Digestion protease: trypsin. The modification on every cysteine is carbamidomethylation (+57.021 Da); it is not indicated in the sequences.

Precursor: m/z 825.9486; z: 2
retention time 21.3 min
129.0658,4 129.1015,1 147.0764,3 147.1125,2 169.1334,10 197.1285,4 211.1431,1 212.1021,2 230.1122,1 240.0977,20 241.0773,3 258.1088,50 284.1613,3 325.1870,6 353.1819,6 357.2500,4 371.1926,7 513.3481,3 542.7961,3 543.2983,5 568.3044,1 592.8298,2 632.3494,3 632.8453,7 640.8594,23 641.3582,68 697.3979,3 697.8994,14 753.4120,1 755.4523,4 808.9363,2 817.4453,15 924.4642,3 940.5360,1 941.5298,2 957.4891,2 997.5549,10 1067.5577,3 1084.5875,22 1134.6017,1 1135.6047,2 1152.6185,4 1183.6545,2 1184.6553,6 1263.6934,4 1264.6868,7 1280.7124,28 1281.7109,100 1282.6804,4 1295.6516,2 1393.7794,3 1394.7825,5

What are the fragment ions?
129.1015 → y1-H2O
147.1125 → y1
169.1334 → int(PV-CO)
197.1285 → int(PV)
211.1431 → int(IP)
230.1122 → a2
240.0977 → b2-H2O
258.1088 → b2
284.1613 → int(PVS)
353.1819 → b3-H2O
357.2500 → y3
371.1926 → b3
513.3481 → y4
542.7961 → y10++
632.3494 → y12-NH3++
640.8594 → y12++
697.3979 → y13++
755.4523 → y6
940.5360 → y8
997.5549 → y9
1067.5577 → y10-NH3
1084.5875 → y10
1183.6545 → y11
1280.7124 → y12
1393.7794 → y13
1394.7825 → y13 iso1

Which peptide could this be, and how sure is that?
EQIPVSGNANQRPLK, probability 99%